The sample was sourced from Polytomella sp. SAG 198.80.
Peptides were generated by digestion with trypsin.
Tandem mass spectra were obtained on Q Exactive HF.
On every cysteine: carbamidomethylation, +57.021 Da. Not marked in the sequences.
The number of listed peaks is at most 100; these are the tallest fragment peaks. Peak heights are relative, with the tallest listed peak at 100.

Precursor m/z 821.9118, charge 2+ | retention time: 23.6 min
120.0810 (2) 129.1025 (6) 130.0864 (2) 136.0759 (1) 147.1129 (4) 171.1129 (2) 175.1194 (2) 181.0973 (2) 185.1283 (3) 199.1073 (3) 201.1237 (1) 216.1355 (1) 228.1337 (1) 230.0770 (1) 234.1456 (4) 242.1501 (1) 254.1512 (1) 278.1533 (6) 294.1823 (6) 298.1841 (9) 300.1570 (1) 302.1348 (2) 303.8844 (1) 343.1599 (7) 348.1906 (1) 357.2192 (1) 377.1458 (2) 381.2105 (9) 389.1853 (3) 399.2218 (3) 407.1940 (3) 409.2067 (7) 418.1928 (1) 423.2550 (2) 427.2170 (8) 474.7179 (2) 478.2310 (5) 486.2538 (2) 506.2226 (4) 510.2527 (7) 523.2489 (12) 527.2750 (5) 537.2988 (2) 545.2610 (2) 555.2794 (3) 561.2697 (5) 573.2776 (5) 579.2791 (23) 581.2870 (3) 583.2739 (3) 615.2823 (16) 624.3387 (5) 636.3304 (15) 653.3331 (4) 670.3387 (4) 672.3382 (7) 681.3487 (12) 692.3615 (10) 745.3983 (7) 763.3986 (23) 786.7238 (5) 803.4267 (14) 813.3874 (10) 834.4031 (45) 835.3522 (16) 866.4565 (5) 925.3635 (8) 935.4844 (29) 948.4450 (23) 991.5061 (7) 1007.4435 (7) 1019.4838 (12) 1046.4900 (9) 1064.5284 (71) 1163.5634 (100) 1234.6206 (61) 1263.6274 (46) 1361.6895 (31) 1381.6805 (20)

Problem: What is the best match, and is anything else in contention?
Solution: RANASDYGLASGVFSK 0.99

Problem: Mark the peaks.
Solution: y1 (147.1129) | y2 (234.1456) | y3 (381.2105) | y5 (537.2988) | y6 (624.3387) | b6 (615.2823) | b8++ (418.1928) | b9 (948.4450) | b10 (1019.4838) | b10++ (510.2527) | b12 (1163.5634) | y1-H2O (129.1025) | y1-NH3 (130.0864) | y2-H2O (216.1355) | b11-NH3++ (545.2610) | b12-H2O++ (573.2776) | parent-NH3++ (813.3874) | internal-GLA (242.1501) | imm F (120.0810) | imm Y (136.0759)

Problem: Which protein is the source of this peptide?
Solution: Aldehyde dehydrogenase domain-containing protein (PPAR00522_LOCUS17301, A0A7S0VE95, Polytomella parva), residues 471 to 486.

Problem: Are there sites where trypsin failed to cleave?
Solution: The count is 1, after R1.

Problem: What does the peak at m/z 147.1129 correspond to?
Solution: Identity of m/z 147.1129: y1 - the last residue (K), charge 1+.

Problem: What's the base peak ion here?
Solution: m/z 1163.5634 represents b12, namely the first 12 residues (RANASDYGLASG), charge 1+.